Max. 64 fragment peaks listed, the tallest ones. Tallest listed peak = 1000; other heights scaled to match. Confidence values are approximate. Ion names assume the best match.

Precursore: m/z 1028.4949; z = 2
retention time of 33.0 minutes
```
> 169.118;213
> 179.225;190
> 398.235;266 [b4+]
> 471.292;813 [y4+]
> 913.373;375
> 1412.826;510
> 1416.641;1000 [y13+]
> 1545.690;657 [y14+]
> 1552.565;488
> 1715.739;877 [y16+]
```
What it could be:
1) VIQGLEDNEDSQGEAPNLK | 0.90
Mods: none | Chemical formula: C85H138N24O35 | Calculated mass: 2054.9756 Da | Matched intensity: 67% | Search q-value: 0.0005

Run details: Origin (species): Drosophila melanogaster. Experimental condition: strain: S2 cells; material: nuclear extract; extract: immunoprecipitation eluate. The peptides result from digestion with trypsin. The experiment used Orbitrap Fusion Lumos as its mass spectrometer.